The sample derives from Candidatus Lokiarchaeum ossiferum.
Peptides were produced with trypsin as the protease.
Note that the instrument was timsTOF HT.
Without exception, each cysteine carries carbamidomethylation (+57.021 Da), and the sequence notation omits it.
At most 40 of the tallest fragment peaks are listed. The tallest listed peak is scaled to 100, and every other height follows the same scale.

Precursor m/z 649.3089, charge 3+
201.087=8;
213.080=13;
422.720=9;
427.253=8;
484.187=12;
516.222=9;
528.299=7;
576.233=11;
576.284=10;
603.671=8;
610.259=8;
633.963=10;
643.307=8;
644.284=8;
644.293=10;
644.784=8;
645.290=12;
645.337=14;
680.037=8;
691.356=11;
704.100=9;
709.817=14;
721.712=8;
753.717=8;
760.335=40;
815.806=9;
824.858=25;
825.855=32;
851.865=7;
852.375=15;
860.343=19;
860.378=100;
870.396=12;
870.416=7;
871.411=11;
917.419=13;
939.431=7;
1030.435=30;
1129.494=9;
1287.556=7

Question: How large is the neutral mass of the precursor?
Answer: Evaluating 3 × (m/z − 1.00728) gives 1944.905 Da.

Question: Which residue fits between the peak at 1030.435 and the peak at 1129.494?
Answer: The residue matching the gap of 99.059 is valine (V), residue mass 99.068.

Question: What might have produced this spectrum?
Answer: LLAETMSAVCSENHEVR, confident, 99%

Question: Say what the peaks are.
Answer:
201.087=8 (internal-AE);
213.080=13 (unknown);
422.720=9 (unknown);
427.253=8 (b4);
484.187=12 (unknown);
516.222=9 (unknown);
528.299=7 (b5);
576.233=11 (unknown);
576.284=10 (unknown);
603.671=8 (unknown);
610.259=8 (unknown);
633.963=10 (unknown);
643.307=8 (precursor-H2O 3+);
644.284=8 (unknown);
644.293=10 (y11 2+);
644.784=8 (unknown);
645.290=12 (unknown);
645.337=14 (unknown);
680.037=8 (unknown);
691.356=11 (unknown);
704.100=9 (unknown);
709.817=14 (y12 2+);
721.712=8 (unknown);
753.717=8 (unknown);
760.335=40 (y13 2+);
815.806=9 (unknown);
824.858=25 (y14 2+);
825.855=32 (unknown);
851.865=7 (y15-NH3 2+);
852.375=15 (unknown);
860.343=19 (unknown);
860.378=100 (y15 2+);
870.396=12 (unknown);
870.416=7 (y7);
871.411=11 (unknown);
917.419=13 (unknown);
939.431=7 (unknown);
1030.435=30 (y8);
1129.494=9 (y9);
1287.556=7 (y11)

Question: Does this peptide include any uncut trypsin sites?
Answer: Zero.

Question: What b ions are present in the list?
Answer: b4 and b5.

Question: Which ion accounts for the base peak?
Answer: m/z: 860.378 | Ion: y15 2+ | Description: the last 15 residues (AETMSAVCSENHEVR), charge 2+